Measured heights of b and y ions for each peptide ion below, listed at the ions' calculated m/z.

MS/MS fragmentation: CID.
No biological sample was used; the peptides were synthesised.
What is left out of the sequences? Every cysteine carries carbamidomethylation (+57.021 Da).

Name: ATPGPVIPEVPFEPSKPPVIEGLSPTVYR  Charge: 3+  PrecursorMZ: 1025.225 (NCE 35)
[318.179,1] = y5²⁺;
[327.166,1] = b4;
[338.182,1] = y2;
[418.237,1] = y7²⁺;
[424.219,1] = b5;
[437.251,1] = y3;
[511.269,1] = y9²⁺;
[523.287,1] = b6;
[538.298,1] = y4;
[567.811,1] = y10²⁺;
[617.346,1] = y11²⁺;
[635.351,1] = y5;
[636.372,4] = b7;
[714.398,5] = y13²⁺;
[722.383,1] = y6;
[733.424,1] = b8;
[778.446,1] = y14²⁺;
[823.943,1] = b16²⁺;
[835.467,1] = y7;
[862.467,1] = b9;
[872.469,1] = b17²⁺;
[892.489,2] = y8;
[935.009,1] = y17²⁺;
[961.535,2] = b10;
[970.530,3] = b19²⁺;
[1008.544,1] = y18²⁺;
[1027.072,1] = b20²⁺;
[1057.070,17] = y19²⁺;
[1058.588,7] = b11;
[1091.593,1] = b21²⁺;
[1106.604,5] = y20²⁺;
[1134.615,1] = y10;
[1171.126,1] = y21²⁺;
[1205.656,1] = b12;
[1220.162,100] = b24²⁺;
[1233.684,1] = y11;
[1319.212,1] = b26²⁺;
[1325.728,1] = y24²⁺;
[1330.737,1] = y12;
[1334.699,1] = b13;
[1402.765,7] = y26²⁺;
[1427.789,5] = y13;
[1431.752,1] = b14;
[1450.278,1] = b28²⁺;
[1451.292,4] = y27²⁺;
[1501.816,1] = y28²⁺;
[1518.784,1] = b15;
[1555.884,1] = y14;
[1642.916,1] = y15;
[1646.879,1] = b16;
[1739.969,1] = y16;
[1840.984,1] = b18;
[1869.012,1] = y17;
[1940.053,1] = b19

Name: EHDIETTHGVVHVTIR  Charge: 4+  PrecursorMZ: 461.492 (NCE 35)
[134.058,1] = b2²⁺;
[175.119,2] = y1;
[195.129,1] = y3²⁺;
[209.131,1] = y5³⁺;
[242.154,1] = y6³⁺;
[244.663,5] = y4²⁺;
[248.114,1] = b4²⁺;
[267.109,2] = b2;
[275.176,1] = y7³⁺;
[288.203,2] = y2;
[294.184,1] = y8³⁺;
[313.193,4] = y5²⁺;
[339.870,14] = y9³⁺;
[362.727,1] = y6²⁺;
[363.159,1] = b6²⁺;
[373.552,4] = y10³⁺;
[373.840,4] = b10³⁺;
[382.136,1] = b3;
[389.251,21] = y3;
[407.235,16] = y11³⁺;
[412.261,1] = y7²⁺;
[413.682,1] = b7²⁺;
[440.772,14] = y8²⁺;
[450.249,15] = y12³⁺;
[452.549,100] = b12³⁺;
[482.212,2] = b8²⁺;
[485.572,1] = b13³⁺;
[488.319,29] = y4;
[495.220,1] = b4;
[509.301,15] = y9²⁺;
[510.723,2] = b9²⁺;
[519.255,1] = b14³⁺;
[526.286,49] = y14³⁺;
[556.950,1] = b15³⁺;
[559.825,4] = y10²⁺;
[560.257,4] = b10²⁺;
[571.973,1] = y15³⁺;
[609.791,1] = b11²⁺;
[610.349,7] = y11²⁺;
[624.262,1] = b5;
[625.378,2] = y5;
[674.870,7] = y12²⁺;
[678.321,3] = b12²⁺;
[724.446,1] = y6;
[725.310,1] = b6;
[727.855,1] = b13²⁺;
[731.412,1] = y13²⁺;
[778.379,1] = b14²⁺;
[823.515,1] = y7;
[826.358,1] = b7;
[834.921,1] = b15²⁺;
[880.536,1] = y8;
[1020.438,1] = b9;
[1118.643,1] = y10;
[1119.506,1] = b10;
[1218.575,1] = b11;
[1219.691,1] = y11

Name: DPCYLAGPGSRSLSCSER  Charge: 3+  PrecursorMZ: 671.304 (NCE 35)
[213.087,1] = b2;
[276.116,1] = y4²⁺;
[304.162,1] = y2;
[319.632,1] = y5²⁺;
[373.118,13] = b3;
[376.174,1] = y6²⁺;
[391.194,1] = y3;
[497.740,1] = y8²⁺;
[536.181,15] = b4;
[541.256,4] = y9²⁺;
[551.224,2] = y4;
[569.767,2] = y10²⁺;
[587.769,2] = b11²⁺;
[618.294,22] = y11²⁺;
[631.285,4] = b12²⁺;
[638.256,7] = y5;
[646.804,70] = y12²⁺;
[649.265,28] = b5;
[682.323,100] = y13²⁺;
[687.827,3] = b13²⁺;
[720.302,31] = b6;
[731.343,1] = b14²⁺;
[738.865,67] = y14²⁺;
[751.340,1] = y6;
[777.324,9] = b7;
[811.359,1] = b15²⁺;
[820.396,68] = y15²⁺;
[838.372,2] = y7;
[874.376,1] = b8;
[900.412,38] = y16²⁺;
[919.396,1] = b17²⁺;
[931.398,1] = b9;
[948.938,1] = y17²⁺;
[994.473,1] = y8;
[1018.430,1] = b10;
[1081.505,1] = y9;
[1138.527,1] = y10;
[1174.531,1] = b11;
[1261.563,1] = b12

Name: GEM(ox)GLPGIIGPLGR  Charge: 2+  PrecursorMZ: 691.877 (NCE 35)
[232.140,1] = y2;
[334.107,2] = b3;
[345.224,1] = y3;
[363.237,1] = y7²⁺;
[391.128,1] = b4;
[440.274,9] = y9²⁺;
[442.277,3] = y4;
[496.816,1] = y10²⁺;
[499.299,16] = y5;
[504.212,37] = b5;
[598.845,3] = y12²⁺;
[601.265,1] = b6;
[612.383,11] = y6;
[658.286,1] = b7;
[663.366,19] = y13²⁺;
[725.467,1] = y7;
[771.371,9] = b8;
[782.488,2] = y8;
[879.541,100] = y9;
[884.455,14] = b9;
[941.476,3] = b10;
[992.625,1] = y10;
[1038.529,1] = b11;
[1049.647,3] = y11;
[1151.613,1] = b12;
[1196.682,1] = y12;
[1208.634,1] = b13;
[1325.725,1] = y13

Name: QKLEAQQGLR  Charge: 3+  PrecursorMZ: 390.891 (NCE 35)
[129.084,4] = b2²⁺;
[144.605,1] = y2²⁺;
[173.116,1] = y3²⁺;
[175.119,11] = y1;
[237.145,9] = y4²⁺;
[250.147,1] = b4²⁺;
[257.161,1] = b2;
[285.666,7] = b5²⁺;
[288.203,7] = y2;
[301.174,8] = y5²⁺;
[336.693,11] = y6²⁺;
[345.224,86] = y3;
[349.695,26] = b6²⁺;
[370.245,4] = b3;
[401.214,1] = y7²⁺;
[413.725,12] = b7²⁺;
[442.235,2] = b8²⁺;
[457.756,11] = y8²⁺;
[473.283,100] = y4;
[499.287,4] = b4;
[521.804,4] = y9²⁺;
[570.325,15] = b5;
[601.342,5] = y5;
[672.379,2] = y6;
[698.383,5] = b6;
[801.421,1] = y7;
[883.463,1] = b8;
[914.505,1] = y8

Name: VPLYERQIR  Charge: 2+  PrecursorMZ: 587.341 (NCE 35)
[175.119,13] = y1;
[197.128,9] = b2;
[286.685,10] = y4²⁺;
[288.203,6] = y2;
[310.213,6] = b3;
[351.206,1] = y5²⁺;
[379.713,1] = b6²⁺;
[416.262,25] = y3;
[432.738,16] = y6²⁺;
[443.743,4] = b7²⁺;
[473.276,7] = b4;
[489.280,23] = y7²⁺;
[500.285,6] = b8²⁺;
[537.806,100] = y8²⁺;
[572.363,55] = y4;
[602.318,16] = b5;
[701.405,5] = y5;
[758.420,11] = b6;
[864.469,11] = y6;
[886.478,13] = b7;
[977.553,6] = y7;
[999.562,55] = b8;
[1074.605,2] = y8